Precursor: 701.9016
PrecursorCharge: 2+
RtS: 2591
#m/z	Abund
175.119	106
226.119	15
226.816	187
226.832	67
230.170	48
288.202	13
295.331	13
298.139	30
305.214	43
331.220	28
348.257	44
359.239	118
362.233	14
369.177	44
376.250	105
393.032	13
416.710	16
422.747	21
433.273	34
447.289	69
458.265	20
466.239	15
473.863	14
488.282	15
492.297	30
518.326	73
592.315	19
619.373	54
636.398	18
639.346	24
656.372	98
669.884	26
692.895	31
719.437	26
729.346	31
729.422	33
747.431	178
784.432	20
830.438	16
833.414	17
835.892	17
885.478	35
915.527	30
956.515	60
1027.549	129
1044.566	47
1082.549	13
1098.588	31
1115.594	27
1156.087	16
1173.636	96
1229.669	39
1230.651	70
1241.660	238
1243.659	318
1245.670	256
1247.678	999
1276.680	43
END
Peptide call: [+304.2071]-AAATQPAEALR (99%)
Modifications: a TMTpro tag on the N-terminus | Formula: C54[13C]7H104N16[15N]2O19 | Observed mass: 1401.789 Da
Assignments:
747.431 → b5
1027.549 → y10
359.239 → y3
175.119 → y1
376.250 → b1
656.372 → y6
518.326 → b3
447.289 → b2
956.515 → y9
619.373 → b4
1044.566 → b8
369.177 → int PAEA
348.257 → a1
305.214 → cleaved tag
885.478 → y8
729.422 → b5-H2O
692.895 → prec-H2O++
915.527 → b7
298.139 → int PAE
1115.594 → b9
719.437 → a5
639.346 → y6-NH3
784.432 → y7
488.282 → y4
288.202 → y2

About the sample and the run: The peptides come from proteins digested with trypsin. Recorded on Orbitrap Fusion Lumos.